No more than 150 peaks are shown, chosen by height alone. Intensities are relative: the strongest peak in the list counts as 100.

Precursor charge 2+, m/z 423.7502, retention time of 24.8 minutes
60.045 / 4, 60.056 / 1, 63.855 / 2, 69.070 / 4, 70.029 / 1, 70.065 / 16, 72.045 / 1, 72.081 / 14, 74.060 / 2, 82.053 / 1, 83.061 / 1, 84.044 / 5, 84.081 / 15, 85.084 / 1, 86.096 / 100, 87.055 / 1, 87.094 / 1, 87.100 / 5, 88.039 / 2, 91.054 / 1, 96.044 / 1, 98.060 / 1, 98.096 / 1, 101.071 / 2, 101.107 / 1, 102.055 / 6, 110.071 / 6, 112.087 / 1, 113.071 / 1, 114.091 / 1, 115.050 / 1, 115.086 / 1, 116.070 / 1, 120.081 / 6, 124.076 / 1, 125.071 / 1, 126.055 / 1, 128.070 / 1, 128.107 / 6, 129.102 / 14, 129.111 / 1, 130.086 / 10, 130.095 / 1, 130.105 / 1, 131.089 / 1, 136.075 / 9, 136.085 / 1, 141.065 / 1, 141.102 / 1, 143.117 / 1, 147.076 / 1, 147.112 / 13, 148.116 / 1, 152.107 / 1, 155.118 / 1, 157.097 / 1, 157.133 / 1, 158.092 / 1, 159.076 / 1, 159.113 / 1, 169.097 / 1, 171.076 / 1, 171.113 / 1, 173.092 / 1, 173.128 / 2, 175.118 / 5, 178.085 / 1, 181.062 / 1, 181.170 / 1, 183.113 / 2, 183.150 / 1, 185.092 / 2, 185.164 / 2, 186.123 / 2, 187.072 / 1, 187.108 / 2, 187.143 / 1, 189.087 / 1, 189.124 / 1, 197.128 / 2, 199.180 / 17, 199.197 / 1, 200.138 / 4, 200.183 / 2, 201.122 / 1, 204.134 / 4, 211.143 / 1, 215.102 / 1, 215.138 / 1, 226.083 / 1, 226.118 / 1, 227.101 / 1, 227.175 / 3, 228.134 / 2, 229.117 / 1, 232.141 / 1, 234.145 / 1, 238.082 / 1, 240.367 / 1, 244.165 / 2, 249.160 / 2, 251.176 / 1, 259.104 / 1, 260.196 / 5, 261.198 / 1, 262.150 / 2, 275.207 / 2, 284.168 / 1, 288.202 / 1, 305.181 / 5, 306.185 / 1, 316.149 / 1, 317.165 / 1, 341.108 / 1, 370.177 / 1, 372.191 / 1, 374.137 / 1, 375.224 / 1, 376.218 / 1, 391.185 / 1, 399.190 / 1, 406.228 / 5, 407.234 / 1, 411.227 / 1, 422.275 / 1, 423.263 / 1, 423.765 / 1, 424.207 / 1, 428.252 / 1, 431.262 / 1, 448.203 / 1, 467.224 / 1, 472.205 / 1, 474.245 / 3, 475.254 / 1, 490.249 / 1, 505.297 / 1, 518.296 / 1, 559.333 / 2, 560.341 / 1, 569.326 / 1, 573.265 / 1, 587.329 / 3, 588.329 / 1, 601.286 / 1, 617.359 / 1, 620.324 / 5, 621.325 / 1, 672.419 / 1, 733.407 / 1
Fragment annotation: 72.08: imm V; 74.06: imm T; 84.08: imm K-NH3; 85.08: imm K-NH3+i; 86.10: imm L/I; 87.10: imm L/I+i; 88.04: imm D; 101.11: imm K; 129.10: y1-H2O; 130.09: y1-NH3; 131.09: y1-NH3+i; 141.07: int TG-H2O; 147.11: y1; 148.12: y1+i; 159.08: int TG; 173.13: int VT-CO; 183.11: int VT-H2O; 186.12: y2-H2O; 187.11: y2-NH3; 199.18: a2; 200.18: a2+i; 201.12: int VT; 204.13: y2; 215.10: int DV; 227.18: b2; 229.12: int ID; 305.18: y3; 306.19: y3+i; 316.15: int DVT; 406.23: y4; 407.23: y4+i; 505.30: y5; 620.32: y6; 621.33: y6+i; 733.41: y7
Possible peptides:
1. IIDVTTGK, probability 99%
Modifications: none | Molecular formula: C37H67N9O13 | Theoretical neutral mass: 845.4858 Da | Intensity explained: 59% | Bond coverage: 7 of 7 | Source protein: HMG2-induced ER-remodeling protein 1 (HER1, Q12276) | Taxon: Saccharomyces cerevisiae | Precursor neutral mass: 845.486 Da | Stretches of unproven order: none

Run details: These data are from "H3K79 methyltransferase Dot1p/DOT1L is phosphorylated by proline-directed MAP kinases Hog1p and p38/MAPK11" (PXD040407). The origin of the sample is Saccharomyces cerevisiae. The study maps sites on the H3K79 methyltransferase Dot1p that are phosphorylated by the MAP kinase Hog1p, using in vitro kinase assays with dead-kinase controls (Hog1p-K52R, Hog1p-D144A) to rule out co-purified kinases. This entry holds one run: Dot1p purified from a yeast hog1 slt2 double-knockout strain. Recorded for this sample: material: purified Dot1p protein (gel band). The enzyme used for digestion was trypsin. Acquisition was done on Q Exactive HF.